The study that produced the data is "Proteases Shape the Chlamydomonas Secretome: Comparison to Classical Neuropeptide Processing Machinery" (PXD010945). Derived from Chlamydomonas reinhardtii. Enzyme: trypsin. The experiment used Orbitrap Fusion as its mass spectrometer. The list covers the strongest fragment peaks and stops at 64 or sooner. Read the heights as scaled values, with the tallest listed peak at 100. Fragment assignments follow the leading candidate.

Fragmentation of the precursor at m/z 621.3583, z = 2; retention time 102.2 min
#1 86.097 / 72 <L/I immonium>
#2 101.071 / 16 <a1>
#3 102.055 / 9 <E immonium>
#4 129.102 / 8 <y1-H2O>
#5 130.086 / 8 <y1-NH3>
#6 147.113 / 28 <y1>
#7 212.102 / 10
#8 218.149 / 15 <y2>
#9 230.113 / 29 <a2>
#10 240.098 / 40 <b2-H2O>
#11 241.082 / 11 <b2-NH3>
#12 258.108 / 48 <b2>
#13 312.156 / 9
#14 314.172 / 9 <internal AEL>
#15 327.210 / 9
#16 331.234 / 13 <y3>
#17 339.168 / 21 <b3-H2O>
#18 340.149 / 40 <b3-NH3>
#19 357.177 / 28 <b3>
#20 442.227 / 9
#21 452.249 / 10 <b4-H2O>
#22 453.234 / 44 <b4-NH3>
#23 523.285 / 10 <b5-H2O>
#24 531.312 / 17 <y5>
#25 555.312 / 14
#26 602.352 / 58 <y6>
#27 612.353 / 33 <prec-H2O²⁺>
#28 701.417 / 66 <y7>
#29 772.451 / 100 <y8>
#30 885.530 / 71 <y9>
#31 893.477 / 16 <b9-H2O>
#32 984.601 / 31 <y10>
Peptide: QEVLAVAAELAK
Posterior probability: 0.99
PTMs: none
Elemental formula: C55H96N14O18
Monoisotopic mass: 1240.7027 Da
Mass error: -0.5 ppm
Source protein: Cyclic phosphodiesterase (CHLRE_10g419550v5, A8ICY6)
Precursor neutral mass: 1240.702 Da
Stretches of unproven order: Q1-E2, A8-E9